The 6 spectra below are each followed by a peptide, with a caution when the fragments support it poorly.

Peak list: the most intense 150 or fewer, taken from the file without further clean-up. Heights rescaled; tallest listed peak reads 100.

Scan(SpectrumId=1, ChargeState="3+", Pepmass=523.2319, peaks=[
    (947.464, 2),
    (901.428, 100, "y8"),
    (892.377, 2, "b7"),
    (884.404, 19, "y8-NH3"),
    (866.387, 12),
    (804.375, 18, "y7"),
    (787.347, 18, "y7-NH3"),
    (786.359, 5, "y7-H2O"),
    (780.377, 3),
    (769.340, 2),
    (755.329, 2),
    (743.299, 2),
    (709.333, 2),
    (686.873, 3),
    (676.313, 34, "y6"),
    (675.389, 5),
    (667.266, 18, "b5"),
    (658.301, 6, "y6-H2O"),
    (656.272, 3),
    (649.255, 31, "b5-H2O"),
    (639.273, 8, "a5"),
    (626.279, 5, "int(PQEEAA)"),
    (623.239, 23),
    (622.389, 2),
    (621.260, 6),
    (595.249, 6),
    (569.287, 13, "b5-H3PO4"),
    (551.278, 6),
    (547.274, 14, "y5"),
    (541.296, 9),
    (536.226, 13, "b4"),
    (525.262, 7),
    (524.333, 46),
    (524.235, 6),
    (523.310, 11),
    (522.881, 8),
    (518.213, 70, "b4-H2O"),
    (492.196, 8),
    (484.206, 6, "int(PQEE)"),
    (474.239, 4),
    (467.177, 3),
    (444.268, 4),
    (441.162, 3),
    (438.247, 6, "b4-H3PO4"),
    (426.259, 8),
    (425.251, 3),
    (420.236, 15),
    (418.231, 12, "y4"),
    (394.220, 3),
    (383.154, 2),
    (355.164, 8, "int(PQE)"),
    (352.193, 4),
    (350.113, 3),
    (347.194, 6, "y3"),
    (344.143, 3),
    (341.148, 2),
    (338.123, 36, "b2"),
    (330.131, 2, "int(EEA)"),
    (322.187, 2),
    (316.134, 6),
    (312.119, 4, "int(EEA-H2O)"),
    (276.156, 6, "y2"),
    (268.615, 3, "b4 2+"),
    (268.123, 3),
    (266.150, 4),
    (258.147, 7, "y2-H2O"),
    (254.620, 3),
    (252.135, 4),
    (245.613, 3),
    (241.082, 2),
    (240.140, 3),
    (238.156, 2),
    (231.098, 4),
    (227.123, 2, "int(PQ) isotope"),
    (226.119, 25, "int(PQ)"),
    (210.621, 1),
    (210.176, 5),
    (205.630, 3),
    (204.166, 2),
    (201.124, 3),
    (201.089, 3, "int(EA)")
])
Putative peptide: RT[Phospho]PTMPQEEAAEK
ID confidence: 0.99
Order taken from the database: R1-T2, P3-T4, E12-K13

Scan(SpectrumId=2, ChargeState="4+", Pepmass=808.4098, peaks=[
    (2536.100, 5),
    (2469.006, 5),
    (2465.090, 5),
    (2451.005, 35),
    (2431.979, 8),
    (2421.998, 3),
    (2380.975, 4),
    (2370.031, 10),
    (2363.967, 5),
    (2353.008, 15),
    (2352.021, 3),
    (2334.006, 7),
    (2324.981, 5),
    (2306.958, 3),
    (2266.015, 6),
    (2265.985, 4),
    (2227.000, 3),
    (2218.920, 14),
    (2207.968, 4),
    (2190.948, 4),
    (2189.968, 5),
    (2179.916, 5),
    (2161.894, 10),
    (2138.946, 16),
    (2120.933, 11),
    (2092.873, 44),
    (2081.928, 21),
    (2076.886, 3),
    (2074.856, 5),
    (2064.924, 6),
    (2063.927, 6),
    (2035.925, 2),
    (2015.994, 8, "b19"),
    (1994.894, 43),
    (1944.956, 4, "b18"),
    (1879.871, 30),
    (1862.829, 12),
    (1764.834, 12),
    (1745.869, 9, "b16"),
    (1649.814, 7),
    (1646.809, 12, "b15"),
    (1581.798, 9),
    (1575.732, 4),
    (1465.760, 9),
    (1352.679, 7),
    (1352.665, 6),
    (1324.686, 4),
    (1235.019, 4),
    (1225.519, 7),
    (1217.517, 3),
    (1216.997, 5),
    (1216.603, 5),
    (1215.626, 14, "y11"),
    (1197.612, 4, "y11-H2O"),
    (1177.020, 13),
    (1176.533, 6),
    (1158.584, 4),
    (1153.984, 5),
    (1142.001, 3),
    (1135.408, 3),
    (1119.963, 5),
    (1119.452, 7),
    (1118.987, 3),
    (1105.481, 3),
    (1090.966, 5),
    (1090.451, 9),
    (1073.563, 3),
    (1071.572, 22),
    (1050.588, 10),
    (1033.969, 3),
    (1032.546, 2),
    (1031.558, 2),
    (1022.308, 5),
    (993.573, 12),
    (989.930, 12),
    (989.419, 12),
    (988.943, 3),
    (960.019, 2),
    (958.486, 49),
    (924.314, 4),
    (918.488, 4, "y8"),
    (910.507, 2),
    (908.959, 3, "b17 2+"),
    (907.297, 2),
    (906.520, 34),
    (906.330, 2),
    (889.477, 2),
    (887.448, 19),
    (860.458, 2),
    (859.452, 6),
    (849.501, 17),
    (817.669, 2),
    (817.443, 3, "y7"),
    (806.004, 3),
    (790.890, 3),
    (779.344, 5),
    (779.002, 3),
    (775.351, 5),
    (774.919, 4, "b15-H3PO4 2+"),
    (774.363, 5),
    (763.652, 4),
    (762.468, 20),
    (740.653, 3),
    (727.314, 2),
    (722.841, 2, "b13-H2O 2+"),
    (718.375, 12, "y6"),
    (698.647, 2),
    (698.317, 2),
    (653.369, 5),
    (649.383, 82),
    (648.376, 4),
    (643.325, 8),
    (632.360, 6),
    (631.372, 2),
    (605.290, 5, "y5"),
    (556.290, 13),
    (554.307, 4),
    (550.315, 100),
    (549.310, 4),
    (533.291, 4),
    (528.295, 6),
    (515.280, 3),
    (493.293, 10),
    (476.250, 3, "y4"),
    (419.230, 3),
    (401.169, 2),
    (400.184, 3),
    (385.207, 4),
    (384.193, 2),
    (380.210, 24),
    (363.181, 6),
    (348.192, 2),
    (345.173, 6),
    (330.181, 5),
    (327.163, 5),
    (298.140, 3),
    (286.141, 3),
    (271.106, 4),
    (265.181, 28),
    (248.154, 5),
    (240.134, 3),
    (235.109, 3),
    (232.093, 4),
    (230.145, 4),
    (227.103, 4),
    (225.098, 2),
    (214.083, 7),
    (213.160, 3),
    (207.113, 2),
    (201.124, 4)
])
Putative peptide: ELAGLHHS[Phospho]LSHSLLAVAQAPEATVLEAETR
ID confidence: 0.25
Could also be: ELAGLHHSLSHS[Phospho]LLAVAQAPEATVLEAETR (prob. 0.20); ELAGLHHSLS[Phospho]HSLLAVAQAPEATVLEAETR (prob. 0.15)
The fragments leave the site open.

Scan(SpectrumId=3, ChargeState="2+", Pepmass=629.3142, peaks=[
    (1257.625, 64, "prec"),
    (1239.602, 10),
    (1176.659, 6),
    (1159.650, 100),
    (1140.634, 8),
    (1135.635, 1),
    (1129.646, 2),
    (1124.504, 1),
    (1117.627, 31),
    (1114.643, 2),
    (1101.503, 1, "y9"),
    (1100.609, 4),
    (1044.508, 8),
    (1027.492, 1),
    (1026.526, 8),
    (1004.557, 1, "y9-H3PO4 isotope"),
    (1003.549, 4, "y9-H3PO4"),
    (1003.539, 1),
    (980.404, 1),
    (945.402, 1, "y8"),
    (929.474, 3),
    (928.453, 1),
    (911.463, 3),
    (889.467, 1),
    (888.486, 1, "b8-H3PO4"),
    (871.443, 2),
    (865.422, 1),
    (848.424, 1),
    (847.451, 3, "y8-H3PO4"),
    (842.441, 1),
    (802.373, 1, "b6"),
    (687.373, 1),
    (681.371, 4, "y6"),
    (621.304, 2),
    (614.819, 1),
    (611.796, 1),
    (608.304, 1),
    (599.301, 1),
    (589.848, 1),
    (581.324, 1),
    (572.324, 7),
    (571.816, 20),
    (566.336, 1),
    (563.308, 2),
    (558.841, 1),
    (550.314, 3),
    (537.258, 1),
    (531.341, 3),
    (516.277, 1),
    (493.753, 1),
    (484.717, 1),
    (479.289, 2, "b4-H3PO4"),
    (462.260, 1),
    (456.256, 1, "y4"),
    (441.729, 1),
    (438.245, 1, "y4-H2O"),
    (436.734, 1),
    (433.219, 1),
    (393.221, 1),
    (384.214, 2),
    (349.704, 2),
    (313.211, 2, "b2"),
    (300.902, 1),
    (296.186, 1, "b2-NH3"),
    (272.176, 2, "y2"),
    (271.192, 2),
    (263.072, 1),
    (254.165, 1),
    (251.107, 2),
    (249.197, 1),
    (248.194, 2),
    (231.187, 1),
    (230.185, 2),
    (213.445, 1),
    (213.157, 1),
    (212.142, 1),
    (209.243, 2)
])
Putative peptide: RRPS[Phospho]PQPSPR
ID confidence: 0.90
Order taken from the database: P3-S4, P5-Q6, P7-S8, P9-R10

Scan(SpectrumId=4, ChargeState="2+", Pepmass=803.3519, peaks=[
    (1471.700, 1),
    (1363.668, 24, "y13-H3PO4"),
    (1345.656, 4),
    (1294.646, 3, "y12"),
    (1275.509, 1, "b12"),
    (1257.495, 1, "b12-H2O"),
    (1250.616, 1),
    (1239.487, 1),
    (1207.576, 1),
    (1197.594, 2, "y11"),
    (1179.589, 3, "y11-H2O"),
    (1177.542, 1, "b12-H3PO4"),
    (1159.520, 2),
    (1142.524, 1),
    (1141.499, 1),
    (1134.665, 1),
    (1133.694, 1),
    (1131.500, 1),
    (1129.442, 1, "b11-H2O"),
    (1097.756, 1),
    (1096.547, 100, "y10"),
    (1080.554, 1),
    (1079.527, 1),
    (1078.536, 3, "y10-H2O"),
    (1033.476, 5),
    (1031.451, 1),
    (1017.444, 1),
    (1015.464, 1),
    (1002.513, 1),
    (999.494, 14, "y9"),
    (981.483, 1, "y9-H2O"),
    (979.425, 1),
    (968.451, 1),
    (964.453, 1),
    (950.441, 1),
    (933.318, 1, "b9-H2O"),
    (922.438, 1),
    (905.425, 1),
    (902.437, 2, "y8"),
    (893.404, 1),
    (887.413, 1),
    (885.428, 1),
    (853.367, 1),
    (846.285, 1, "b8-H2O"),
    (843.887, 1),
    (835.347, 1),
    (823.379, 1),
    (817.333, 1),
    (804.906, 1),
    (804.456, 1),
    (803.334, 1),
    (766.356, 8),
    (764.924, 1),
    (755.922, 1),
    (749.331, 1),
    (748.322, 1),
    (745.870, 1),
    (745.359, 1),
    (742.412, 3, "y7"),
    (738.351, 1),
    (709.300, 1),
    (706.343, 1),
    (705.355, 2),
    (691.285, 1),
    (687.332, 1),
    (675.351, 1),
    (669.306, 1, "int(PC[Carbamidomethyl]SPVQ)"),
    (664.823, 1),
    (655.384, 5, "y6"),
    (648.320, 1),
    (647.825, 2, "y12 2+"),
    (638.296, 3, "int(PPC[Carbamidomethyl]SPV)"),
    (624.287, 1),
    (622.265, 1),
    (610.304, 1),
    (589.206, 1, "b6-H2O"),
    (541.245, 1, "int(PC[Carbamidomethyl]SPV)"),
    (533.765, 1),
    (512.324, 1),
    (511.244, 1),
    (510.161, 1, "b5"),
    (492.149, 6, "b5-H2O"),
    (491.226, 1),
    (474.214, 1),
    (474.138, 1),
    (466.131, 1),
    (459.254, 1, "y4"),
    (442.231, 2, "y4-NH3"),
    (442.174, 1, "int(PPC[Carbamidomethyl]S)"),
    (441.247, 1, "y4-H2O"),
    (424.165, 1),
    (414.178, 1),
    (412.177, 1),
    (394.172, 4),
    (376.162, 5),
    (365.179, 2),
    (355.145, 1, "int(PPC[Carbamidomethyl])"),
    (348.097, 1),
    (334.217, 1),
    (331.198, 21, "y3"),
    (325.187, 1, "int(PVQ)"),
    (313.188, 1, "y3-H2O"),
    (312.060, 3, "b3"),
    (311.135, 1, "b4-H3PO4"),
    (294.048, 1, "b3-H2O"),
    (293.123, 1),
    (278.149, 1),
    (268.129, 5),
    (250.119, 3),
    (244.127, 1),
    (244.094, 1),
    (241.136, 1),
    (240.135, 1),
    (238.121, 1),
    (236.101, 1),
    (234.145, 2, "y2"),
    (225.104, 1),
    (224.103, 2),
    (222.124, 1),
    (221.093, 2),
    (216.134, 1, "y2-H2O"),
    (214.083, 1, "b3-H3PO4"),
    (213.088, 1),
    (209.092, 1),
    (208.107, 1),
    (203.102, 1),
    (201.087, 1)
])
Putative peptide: GSS[Phospho]PTPPC[Carbamidomethyl]SPVQPSK
ID confidence: 0.85
Could also be: GS[Phospho]SPTPPC[Carbamidomethyl]SPVQPSK (prob. 0.15)
The fragments leave the site open.
Order taken from the database: G1-S3, P10-V11, S14-K15

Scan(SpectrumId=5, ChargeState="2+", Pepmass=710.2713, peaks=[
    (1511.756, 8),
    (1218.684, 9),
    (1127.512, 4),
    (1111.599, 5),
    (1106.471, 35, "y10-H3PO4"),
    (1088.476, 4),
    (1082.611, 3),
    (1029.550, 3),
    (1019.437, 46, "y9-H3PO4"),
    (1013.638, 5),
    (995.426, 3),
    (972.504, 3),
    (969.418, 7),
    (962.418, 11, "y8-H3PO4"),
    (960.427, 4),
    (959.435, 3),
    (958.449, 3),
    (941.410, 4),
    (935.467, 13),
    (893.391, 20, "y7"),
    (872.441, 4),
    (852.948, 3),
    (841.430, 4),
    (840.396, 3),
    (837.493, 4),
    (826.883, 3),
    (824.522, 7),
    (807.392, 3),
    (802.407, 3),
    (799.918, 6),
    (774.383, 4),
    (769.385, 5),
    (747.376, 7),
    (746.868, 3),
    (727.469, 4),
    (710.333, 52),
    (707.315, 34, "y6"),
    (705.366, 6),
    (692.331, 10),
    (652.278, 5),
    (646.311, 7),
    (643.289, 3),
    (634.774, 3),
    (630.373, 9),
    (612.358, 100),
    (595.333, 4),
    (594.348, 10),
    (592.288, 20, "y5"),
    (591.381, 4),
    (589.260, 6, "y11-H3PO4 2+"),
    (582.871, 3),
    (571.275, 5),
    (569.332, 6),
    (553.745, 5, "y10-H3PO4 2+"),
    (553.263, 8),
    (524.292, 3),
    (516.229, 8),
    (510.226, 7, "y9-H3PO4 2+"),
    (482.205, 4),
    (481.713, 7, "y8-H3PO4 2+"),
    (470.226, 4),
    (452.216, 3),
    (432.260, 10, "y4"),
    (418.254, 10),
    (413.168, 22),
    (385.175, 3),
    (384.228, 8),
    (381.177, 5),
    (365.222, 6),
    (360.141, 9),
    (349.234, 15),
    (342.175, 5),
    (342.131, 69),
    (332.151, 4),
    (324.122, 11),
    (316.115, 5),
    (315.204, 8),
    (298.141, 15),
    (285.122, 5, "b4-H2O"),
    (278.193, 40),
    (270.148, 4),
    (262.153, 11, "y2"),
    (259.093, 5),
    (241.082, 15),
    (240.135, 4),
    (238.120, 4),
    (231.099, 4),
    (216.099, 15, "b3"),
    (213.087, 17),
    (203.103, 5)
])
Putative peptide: SGASGS[Phospho]WDC[Carbamidomethyl]GLSR
ID confidence: 0.99
Order taken from the database: S1-A3, S4-S6, G10-L11, S12-R13

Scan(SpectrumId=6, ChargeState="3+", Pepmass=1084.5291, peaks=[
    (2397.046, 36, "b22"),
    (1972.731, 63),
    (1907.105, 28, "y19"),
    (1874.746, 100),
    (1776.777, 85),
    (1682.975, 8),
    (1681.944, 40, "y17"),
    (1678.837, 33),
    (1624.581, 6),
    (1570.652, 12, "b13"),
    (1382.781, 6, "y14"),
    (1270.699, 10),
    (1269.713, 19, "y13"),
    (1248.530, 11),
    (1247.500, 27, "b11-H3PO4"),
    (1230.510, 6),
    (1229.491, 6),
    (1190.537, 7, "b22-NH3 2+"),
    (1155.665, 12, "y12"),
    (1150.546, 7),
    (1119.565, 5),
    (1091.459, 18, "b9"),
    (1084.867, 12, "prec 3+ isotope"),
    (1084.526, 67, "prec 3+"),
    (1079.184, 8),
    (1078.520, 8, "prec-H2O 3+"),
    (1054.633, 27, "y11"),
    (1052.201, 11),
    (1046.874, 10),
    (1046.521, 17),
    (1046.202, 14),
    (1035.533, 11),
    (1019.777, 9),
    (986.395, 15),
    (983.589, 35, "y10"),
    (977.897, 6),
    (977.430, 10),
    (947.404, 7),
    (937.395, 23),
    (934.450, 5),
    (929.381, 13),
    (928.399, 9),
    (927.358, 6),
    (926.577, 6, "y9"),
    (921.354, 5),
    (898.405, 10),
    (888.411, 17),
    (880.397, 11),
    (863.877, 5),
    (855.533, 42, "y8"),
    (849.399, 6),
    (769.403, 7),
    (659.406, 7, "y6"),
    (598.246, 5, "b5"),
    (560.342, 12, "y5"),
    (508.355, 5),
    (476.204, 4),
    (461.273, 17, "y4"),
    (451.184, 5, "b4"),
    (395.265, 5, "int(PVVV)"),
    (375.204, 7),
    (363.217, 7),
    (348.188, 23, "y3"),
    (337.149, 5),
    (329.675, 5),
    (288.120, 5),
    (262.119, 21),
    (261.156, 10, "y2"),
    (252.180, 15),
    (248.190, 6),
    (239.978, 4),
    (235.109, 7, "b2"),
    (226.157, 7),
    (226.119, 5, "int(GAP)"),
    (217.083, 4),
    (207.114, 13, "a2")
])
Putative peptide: AYTDFQNNHSS[Phospho]PKPTTLNTAGAPVVVISNK
ID confidence: 0.80
Could also be: AYTDFQNNHS[Phospho]SPKPTTLNTAGAPVVVISNK (prob. 0.20)
The fragments leave the site open.

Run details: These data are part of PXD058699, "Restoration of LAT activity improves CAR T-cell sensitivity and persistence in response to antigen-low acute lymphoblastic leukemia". Organism(s): Homo sapiens. Digestion enzyme: trypsin. The instrument was Q Exactive HF-X. These are deconvoluted peaks, so an ion of higher charge, the precursor included, can appear at its 1+ m/z.